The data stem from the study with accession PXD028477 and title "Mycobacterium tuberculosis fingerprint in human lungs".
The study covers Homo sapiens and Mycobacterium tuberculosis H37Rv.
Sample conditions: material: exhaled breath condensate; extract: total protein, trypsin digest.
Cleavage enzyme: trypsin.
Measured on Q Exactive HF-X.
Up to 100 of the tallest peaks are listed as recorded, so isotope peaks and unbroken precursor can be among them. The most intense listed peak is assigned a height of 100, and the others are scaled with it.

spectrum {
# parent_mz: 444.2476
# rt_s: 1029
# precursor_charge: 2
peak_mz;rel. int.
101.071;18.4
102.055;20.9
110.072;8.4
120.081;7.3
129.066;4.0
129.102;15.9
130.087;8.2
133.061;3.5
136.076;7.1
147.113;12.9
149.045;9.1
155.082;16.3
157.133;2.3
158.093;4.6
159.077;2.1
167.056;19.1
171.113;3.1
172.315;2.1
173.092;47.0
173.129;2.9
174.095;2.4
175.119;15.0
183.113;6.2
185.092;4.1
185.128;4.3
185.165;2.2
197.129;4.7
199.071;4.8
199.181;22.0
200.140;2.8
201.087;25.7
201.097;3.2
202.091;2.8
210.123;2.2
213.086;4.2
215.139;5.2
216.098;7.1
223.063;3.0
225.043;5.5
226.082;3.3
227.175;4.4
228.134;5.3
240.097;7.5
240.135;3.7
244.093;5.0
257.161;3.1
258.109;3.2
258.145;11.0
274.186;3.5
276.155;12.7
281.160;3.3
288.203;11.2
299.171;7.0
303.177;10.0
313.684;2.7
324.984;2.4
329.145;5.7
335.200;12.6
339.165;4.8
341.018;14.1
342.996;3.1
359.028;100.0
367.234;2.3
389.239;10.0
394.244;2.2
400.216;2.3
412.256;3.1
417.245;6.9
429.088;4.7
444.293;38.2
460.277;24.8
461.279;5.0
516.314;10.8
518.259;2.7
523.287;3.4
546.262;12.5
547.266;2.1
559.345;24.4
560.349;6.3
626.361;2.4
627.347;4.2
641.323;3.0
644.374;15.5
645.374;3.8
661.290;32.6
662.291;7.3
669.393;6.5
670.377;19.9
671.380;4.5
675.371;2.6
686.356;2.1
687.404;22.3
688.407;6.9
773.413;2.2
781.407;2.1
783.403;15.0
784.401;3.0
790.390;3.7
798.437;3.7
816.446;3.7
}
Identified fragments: 147.113 is y1 +K, 276.155 is y2 +E, 389.239 is y3 +L, 460.277 is y4 +A, 559.345 is y5 +V, 687.404 is y6 +Q, 816.446 is y7 +E, 201.087 is b2 +AE, 329.145 is b3 +Q, 129.102 is y1-18, 130.087 is y1-17, 258.145 is y2-18, 669.393 is y6-18, 670.377 is y6-17, 335.200 is y6-18^2, 798.437 is y7-18, 400.216 is y7-17^2, 173.092 is a2, 299.171 is int. QVA, 412.256 is int. QVAL, 101.071 is imm. Q, 102.055 is imm. E, 174.095 is a2+i, 202.091 is b2+i, 461.279 is y4+i, 560.349 is y5+i, 671.380 is y6-17+i, 688.407 is y6+i
Peptide candidates:
#1 AEQVALEK: confident, 99%
Chemical formula: C38H66N10O14
Theoretical neutral mass: 886.4760 Da
Precursor error: +5.2 ppm
Matched intensity: 38%
Cleavages seen: 7 of 7
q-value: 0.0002
Precursor neutral mass: 886.481 Da
Residues whose order the peaks leave open: none